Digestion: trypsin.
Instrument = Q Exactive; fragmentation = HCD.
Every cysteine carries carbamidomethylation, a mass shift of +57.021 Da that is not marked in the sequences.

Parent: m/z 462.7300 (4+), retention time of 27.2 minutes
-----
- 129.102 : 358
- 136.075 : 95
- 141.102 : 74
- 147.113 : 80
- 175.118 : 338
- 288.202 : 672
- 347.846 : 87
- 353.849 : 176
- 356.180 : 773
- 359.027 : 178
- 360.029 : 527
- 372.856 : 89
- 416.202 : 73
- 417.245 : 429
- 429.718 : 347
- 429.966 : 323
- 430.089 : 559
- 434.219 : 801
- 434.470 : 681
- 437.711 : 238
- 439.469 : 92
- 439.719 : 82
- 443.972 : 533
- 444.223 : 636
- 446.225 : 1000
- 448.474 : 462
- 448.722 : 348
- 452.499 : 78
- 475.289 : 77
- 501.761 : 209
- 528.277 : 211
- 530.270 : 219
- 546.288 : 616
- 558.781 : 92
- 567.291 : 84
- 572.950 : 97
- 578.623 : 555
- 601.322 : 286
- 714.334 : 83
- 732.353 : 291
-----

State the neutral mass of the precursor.
The value is 1846.891 Da, the product of (m/z − 1.00728) and 4.

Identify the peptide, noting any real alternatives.
RGERPDYK(+114.04)GEEELR
Confidence: 0.99

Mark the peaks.
ion	m/z
imm Y	136.08
y(1)	175.12
y(2)	288.20
b(6)²⁺	356.18
b(8)³⁺	372.86
y(3)	417.25
b(7)²⁺	437.71
y(4)-H2O	528.28
y(4)	546.29
b(8)²⁺	558.78
y(6)-H2O	714.33
y(6)	732.35

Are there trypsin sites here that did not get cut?
1 (after R1).

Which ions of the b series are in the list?
b6, b7 and b8.

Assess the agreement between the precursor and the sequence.
The mass error is -0.7 ppm, as the calculated m/z is 462.7303.